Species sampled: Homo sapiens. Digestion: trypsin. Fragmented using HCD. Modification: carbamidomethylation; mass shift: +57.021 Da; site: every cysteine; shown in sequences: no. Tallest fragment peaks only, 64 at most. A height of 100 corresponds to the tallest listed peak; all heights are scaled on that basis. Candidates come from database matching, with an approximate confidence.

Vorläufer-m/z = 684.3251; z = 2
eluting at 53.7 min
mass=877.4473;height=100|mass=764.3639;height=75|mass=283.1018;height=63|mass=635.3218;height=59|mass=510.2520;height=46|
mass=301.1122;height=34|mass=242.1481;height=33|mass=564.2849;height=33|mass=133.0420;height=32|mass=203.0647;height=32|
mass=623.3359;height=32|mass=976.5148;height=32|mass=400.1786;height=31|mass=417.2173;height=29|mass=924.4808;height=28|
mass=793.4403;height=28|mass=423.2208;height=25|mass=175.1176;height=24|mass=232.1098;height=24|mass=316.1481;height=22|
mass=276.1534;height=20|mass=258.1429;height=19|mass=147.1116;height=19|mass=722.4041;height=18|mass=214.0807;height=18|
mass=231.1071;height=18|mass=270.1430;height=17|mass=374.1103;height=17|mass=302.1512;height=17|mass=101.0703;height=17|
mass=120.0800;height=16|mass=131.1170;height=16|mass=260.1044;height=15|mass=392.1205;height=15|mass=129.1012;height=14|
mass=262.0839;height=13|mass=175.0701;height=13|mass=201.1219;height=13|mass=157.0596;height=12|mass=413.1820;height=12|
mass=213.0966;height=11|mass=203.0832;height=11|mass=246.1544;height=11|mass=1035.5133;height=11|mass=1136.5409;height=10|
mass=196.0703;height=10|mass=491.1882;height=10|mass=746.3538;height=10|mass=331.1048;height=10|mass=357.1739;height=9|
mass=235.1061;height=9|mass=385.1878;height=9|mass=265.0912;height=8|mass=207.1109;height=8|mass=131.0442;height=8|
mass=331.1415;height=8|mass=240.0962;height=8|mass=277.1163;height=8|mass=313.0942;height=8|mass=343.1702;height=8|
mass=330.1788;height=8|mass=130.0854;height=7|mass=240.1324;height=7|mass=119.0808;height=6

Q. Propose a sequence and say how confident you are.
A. [Carbamyl]-STCVLEAFGNAR
Reliability: 0.99

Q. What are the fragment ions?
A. 120.0800 = imm. F, 131.0442 = b1, 133.0420 = imm. C(cam), 175.1176 = y1, 214.0807 = b2-H2O, 246.1544 = y2, 343.1702 = y3-NH3, 374.1103 = b3-H2O, 392.1205 = b3, 417.2173 = y4, 491.1882 = b4, 564.2849 = y5, 635.3218 = y6, 746.3538 = y7-H2O, 764.3639 = y7, 877.4473 = y8, 976.5148 = y9, 1136.5409 = y10

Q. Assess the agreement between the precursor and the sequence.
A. m/z calculated: 684.3223. Resulting error: +4.2 ppm.

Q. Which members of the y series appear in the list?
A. y1, y2, y4, y5, y6, y7, y8, y9 and y10.

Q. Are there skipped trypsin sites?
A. Count: 0.

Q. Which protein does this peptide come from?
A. Unconventional myosin-Ig (MYO1G, B0I1T2), residues 141 to 152.